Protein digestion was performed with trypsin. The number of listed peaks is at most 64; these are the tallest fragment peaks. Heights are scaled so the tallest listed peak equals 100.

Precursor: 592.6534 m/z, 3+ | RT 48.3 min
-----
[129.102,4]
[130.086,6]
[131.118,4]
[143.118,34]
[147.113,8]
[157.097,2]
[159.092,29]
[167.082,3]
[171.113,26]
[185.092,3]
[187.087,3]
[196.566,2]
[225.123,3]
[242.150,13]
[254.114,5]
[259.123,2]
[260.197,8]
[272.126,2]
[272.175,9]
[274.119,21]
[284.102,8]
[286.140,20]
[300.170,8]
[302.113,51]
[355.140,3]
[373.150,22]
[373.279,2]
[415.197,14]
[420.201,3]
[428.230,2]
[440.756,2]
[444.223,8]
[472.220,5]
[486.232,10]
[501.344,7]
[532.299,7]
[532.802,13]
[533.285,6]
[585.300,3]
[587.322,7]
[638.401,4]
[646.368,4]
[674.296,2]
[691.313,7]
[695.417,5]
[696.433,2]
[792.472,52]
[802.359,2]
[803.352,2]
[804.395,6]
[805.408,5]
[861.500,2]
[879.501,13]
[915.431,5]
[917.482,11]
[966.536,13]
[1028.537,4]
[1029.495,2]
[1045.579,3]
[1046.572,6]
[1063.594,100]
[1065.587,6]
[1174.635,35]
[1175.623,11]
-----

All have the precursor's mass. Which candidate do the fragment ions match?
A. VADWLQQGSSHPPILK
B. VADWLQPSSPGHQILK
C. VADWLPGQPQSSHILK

B = VADWLQPSSPGHQILK. The b and y ion matches total 9 for A, 15 for B and 7 for C.

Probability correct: 99%
Labelled peaks: y1 (147.113), y2 (260.197), y3 (373.279), y4 (501.344), y5 (638.401), y6 (695.417), y7 (792.472), y8 (879.501), y9 (966.536), y10 (1063.594), y10(2+) (532.299), b2 (171.113), b3 (286.140), b4 (472.220), b5 (585.300), y1-H2O (129.102), y1-NH3 (130.086), y8-H2O (861.500), y10-H2O (1045.579), y10-NH3 (1046.572), y11-NH3 (1174.635), y11-H2O(2+) (587.322), a2 (143.118), a4 (444.223), internal PS-CO (157.097), internal PS-H2O (167.082), internal PS (185.092), internal LQ (242.150), internal PSS-H2O (254.114), internal PSS (272.126), internal WL-CO (272.175), internal DW-CO (274.119), internal WL (300.170), internal DW (302.113), internal ADW (373.150), internal DWL (415.197), internal PGHQ (420.201), internal WLQ (428.230), internal ADWL (486.232), internal PGHQI (533.285), internal PGHQIL (646.368), immonium W (159.092)